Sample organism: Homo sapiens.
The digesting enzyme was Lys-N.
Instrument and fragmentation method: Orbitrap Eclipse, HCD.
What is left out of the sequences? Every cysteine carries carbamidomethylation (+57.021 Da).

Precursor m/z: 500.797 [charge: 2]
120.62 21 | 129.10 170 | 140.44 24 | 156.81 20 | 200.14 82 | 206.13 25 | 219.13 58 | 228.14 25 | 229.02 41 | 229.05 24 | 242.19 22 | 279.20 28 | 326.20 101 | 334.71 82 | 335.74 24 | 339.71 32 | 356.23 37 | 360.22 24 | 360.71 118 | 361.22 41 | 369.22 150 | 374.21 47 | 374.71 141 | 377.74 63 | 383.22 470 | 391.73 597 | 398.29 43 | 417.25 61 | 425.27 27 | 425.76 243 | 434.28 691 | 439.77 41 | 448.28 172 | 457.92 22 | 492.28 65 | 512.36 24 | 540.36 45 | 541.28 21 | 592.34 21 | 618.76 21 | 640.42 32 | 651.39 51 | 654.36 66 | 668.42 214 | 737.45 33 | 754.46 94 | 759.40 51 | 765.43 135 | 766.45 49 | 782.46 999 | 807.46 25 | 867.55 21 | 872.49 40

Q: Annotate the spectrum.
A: 200.14 = int(NI-CO), 219.13 = y(2), 228.14 = int(NI), 242.19 = b(2), 326.20 = b(6)-NH3++, 334.71 = b(6)++, 383.22 = b(7)-NH3++, 391.73 = b(7)++, 398.29 = b(3), 439.77 = b(8)-NH3++, 448.28 = b(8)++, 492.28 = parent-NH3++, 512.36 = a(5), 540.36 = b(5), 640.42 = a(6), 651.39 = b(6)-NH3, 668.42 = b(6), 759.40 = y(7), 765.43 = b(7)-NH3, 782.46 = b(7), 872.49 = y(8)

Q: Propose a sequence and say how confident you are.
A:
  KIRAAQNIS: very strong

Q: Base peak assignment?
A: The signal at m/z 782.46 corresponds to b(7), namely the first 7 residues (KIRAAQN), charge 1+.

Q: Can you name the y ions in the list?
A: y2, y7 and y8.